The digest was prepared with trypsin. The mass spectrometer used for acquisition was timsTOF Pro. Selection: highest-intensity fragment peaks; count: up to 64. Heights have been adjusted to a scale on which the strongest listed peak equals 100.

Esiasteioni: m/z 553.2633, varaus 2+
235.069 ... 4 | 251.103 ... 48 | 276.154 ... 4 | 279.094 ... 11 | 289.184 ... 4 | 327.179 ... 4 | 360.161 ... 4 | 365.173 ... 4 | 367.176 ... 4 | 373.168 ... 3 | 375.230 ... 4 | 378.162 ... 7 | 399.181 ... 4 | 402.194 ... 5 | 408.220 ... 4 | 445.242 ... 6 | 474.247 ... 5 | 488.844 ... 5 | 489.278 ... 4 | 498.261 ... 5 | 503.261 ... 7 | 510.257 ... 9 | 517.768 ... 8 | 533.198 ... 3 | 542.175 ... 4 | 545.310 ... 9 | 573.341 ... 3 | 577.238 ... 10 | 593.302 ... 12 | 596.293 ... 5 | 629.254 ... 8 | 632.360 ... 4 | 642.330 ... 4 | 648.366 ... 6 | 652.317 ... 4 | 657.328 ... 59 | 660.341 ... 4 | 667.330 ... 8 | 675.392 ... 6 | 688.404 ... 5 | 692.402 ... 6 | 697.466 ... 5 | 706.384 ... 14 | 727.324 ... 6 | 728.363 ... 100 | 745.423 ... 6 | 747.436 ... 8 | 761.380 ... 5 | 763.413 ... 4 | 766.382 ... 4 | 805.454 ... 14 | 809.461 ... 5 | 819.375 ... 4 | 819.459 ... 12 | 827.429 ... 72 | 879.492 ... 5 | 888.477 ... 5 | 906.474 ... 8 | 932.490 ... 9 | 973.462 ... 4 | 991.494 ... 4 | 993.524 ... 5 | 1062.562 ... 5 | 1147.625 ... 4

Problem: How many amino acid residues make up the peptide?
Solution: Its length is 9 residues.

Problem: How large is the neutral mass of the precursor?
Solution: 1104.512 Da, calculated as (m/z − 1.00728) × 2.

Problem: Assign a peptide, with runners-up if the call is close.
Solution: DYVAFFSEK
Assignment confidence: confident

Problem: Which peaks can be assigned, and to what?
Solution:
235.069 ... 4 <n/a> | 251.103 ... 48 <a2> | 276.154 ... 4 <y2> | 279.094 ... 11 <b2> | 289.184 ... 4 <n/a> | 327.179 ... 4 <n/a> | 360.161 ... 4 <b3-18> | 365.173 ... 4 <n/a> | 367.176 ... 4 <n/a> | 373.168 ... 3 <n/a> | 375.230 ... 4 <n/a> | 378.162 ... 7 <b3> | 399.181 ... 4 <n/a> | 402.194 ... 5 <n/a> | 408.220 ... 4 <n/a> | 445.242 ... 6 <n/a> | 474.247 ... 5 <n/a> | 488.844 ... 5 <n/a> | 489.278 ... 4 <n/a> | 498.261 ... 5 <n/a> | 503.261 ... 7 <n/a> | 510.257 ... 9 <y4> | 517.768 ... 8 <n/a> | 533.198 ... 3 <n/a> | 542.175 ... 4 <n/a> | 545.310 ... 9 <n/a> | 573.341 ... 3 <n/a> | 577.238 ... 10 <n/a> | 593.302 ... 12 <n/a> | 596.293 ... 5 <n/a> | 629.254 ... 8 <n/a> | 632.360 ... 4 <n/a> | 642.330 ... 4 <n/a> | 648.366 ... 6 <n/a> | 652.317 ... 4 <n/a> | 657.328 ... 59 <y5> | 660.341 ... 4 <n/a> | 667.330 ... 8 <n/a> | 675.392 ... 6 <n/a> | 688.404 ... 5 <n/a> | 692.402 ... 6 <n/a> | 697.466 ... 5 <n/a> | 706.384 ... 14 <n/a> | 727.324 ... 6 <n/a> | 728.363 ... 100 <y6> | 745.423 ... 6 <n/a> | 747.436 ... 8 <n/a> | 761.380 ... 5 <n/a> | 763.413 ... 4 <n/a> | 766.382 ... 4 <n/a> | 805.454 ... 14 <n/a> | 809.461 ... 5 <n/a> | 819.375 ... 4 <n/a> | 819.459 ... 12 <n/a> | 827.429 ... 72 <y7> | 879.492 ... 5 <n/a> | 888.477 ... 5 <n/a> | 906.474 ... 8 <n/a> | 932.490 ... 9 <n/a> | 973.462 ... 4 <y8-17> | 991.494 ... 4 <n/a> | 993.524 ... 5 <n/a> | 1062.562 ... 5 <n/a> | 1147.625 ... 4 <n/a>

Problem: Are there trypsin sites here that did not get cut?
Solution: None.